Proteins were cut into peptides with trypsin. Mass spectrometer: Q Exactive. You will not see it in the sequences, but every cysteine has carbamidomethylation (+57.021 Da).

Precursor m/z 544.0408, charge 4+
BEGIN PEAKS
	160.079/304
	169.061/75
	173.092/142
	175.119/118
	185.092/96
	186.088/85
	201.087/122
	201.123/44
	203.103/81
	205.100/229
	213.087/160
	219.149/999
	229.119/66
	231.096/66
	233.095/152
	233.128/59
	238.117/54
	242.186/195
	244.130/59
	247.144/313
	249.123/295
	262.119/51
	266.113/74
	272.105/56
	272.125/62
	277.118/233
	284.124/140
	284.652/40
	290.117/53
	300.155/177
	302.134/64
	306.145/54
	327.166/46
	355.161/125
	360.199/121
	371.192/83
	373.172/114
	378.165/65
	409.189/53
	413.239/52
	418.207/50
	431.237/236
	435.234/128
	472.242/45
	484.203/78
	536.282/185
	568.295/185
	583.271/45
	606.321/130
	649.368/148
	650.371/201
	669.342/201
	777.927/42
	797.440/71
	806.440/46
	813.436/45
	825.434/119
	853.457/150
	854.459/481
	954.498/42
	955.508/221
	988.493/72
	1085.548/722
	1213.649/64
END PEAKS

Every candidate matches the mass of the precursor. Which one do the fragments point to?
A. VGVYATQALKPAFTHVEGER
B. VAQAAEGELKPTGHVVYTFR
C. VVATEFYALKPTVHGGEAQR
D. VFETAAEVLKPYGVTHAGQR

D, sequence VFETAAEVLKPYGVTHAGQR. Totals of matched b and y ions: 1 for A, 1 for B, 1 for C and 13 for D.

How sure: confident, 99%
Fragment assignments: y1 at 175.119; y3 at 360.199; y4 at 431.237; y5 at 568.295; y5 2+ at 284.652; y6 at 669.342; y8 at 825.434; y9 at 988.493; y10 at 1085.548; y11 at 1213.649; y14 2+ at 777.927; y15 2+ at 813.436; b2 at 247.144; a2 at 219.149; internal-TA at 173.092; internal-GQ at 186.088; internal-AE at 201.087; internal-VT at 201.123; internal-ET-CO at 203.103; internal-ET-H2O at 213.087; internal-EV at 229.119; internal-ET at 231.096; internal-LK at 242.186; internal-TAA at 244.130; internal-FE-CO at 249.123; internal-AAE at 272.125; internal-FE at 277.118; internal-ETA-H2O at 284.124; internal-AEV at 300.155; internal-ETA at 302.134; internal-AAEV at 371.192; internal-ETAA at 373.172; internal-FET at 378.165; internal-AEVL at 413.239